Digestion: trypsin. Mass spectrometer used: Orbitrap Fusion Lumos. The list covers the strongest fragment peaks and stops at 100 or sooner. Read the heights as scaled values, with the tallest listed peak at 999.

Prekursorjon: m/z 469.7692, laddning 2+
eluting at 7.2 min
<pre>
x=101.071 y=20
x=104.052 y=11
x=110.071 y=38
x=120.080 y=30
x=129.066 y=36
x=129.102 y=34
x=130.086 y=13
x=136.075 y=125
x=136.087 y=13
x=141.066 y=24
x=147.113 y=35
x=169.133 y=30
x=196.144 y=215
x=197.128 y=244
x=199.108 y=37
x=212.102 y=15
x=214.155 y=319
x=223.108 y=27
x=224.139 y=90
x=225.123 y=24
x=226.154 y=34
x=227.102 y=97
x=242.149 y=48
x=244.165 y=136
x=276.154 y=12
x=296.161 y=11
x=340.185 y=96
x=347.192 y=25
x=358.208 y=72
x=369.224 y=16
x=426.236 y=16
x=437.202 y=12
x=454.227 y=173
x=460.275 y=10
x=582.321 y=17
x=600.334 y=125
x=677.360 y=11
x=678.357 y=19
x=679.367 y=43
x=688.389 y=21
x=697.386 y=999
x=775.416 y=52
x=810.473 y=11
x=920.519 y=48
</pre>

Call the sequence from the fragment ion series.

The 2+ precursor at m/z 469.7692 corresponds to a neutral mass of 937.524 Da.

y series, C-terminal end first, starting from the mass of water plus a proton (19.018):
y1 147.113: +128.095 = K
y2 244.165: +97.052 = P
y3 358.208: +114.043 = N
y5 600.334: +242.126 = a gap that could be E + L/I, or K + N
y6 697.386: +97.052 = P
y7 810.473: +113.087 = L/I
Subtract the last y ion from the whole peptide (MH+): 128.06 = Q

Together the steps give QLP<242.126>NPK, with each open stretch written as its mass. Each L may be isoleucine.

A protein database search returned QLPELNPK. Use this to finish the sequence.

- EL: calculated 242.127, observed 242.126
Peptide mass: 937.523 Da (calculated).

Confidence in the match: 0.99
Peak annotations:
* 147.113 = y1
* 244.165 = y2
* 358.208 = y3
* 600.334 = y5
* 697.386 = y6
* 810.473 = y7
* 242.149 = b2
* 129.102 = y1-H2O
* 130.086 = y1-NH3
* 226.154 = y2-H2O
* 582.321 = y5-H2O
* 224.139 = b2-H2O
* 225.123 = b2-NH3
* 677.360 = b6-H2O
* 101.071 = a1
* 214.155 = a2
* 199.108 = internal PE-CO
* 212.102 = internal NP
* 227.102 = internal PE
* 340.185 = internal LPE
* 454.227 = internal PELN